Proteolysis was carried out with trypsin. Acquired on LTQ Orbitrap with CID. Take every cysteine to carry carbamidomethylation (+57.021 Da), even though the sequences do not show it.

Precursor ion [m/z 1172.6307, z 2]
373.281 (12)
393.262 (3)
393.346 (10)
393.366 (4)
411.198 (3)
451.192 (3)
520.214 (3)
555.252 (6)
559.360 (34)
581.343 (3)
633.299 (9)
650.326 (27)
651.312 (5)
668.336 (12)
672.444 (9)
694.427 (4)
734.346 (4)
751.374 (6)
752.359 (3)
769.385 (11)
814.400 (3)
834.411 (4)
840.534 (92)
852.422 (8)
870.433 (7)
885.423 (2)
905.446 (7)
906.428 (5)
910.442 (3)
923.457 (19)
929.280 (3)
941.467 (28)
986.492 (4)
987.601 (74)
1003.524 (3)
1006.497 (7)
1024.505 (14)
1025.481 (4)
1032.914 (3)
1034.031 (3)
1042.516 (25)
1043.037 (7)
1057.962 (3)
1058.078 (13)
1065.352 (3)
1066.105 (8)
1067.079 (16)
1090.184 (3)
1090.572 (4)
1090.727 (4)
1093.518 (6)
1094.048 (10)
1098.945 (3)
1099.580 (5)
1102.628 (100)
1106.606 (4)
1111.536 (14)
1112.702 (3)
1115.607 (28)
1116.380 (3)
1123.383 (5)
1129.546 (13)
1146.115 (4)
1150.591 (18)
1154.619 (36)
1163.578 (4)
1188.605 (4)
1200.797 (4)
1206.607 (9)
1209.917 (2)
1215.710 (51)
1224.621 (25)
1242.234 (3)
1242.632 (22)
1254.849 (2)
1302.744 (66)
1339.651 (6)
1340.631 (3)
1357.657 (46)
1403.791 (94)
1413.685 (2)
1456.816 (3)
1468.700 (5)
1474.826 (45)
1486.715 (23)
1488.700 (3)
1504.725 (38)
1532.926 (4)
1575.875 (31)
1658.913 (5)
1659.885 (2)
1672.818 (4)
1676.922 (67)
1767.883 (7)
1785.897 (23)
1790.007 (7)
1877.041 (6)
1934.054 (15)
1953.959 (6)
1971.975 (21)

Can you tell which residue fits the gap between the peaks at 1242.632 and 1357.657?
The residue mass of aspartate (D) is 115.027, which matches the gap of 115.025.

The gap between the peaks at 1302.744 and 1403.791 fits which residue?
Gap of 101.047 observed, consistent with residue mass 101.048 for threonine (T).

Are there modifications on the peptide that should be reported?
None.

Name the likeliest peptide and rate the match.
{"NPQAGSITTATSLDFPALWLLK": "firm, 99%"}

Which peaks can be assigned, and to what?
mz,ion
373.281,y3
411.198,b4
451.192,b5-NH3
555.252,b6
559.360,y4
581.343,internal PALWL
650.326,b7-H2O
651.312,b7-NH3
668.336,b7
672.444,y5
694.427,internal PALWLL
751.374,b8-H2O
752.359,b8-NH3
769.385,b8
840.534,y7
852.422,b9-H2O
870.433,b9
923.457,b10-H2O
941.467,b10
987.601,y8
1024.505,b11-H2O
1025.481,b11-NH3
1042.516,b11
1058.078,y20-H2O²⁺
1067.079,y20²⁺
1102.628,y9
1106.606,y21-H2O²⁺
1111.536,b12-H2O
1115.607,y21²⁺
1129.546,b12
1215.710,y10
1224.621,b13-H2O
1242.632,b13
1302.744,y11
1339.651,b14-H2O
1340.631,b14-NH3
1357.657,b14
1403.791,y12
1456.816,y13-H2O
1474.826,y13
1486.715,b15-H2O
1504.725,b15
1575.875,y14
1658.913,y15-H2O
1659.885,y15-NH3
1672.818,b17
1676.922,y15
1767.883,b18-H2O
1785.897,b18
1790.007,y16
1877.041,y17
1934.054,y18
1953.959,b19-H2O
1971.975,b19

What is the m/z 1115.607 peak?
m/z 1115.607 is y21²⁺: the last 21 residues (PQAGSITTATSLDFPALWLLK), charge 2+.

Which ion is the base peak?
Ion y9 is the peak at m/z 1102.628: the last 9 residues (DFPALWLLK), charge 1+.

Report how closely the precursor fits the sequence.
m/z (calc) = 1172.6310; error = -0.3 ppm.

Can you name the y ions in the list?
y3, y4, y5, y7, y8, y9, y10, y11, y12, y13, y14, y15, y16, y17, y18, y20 and y21.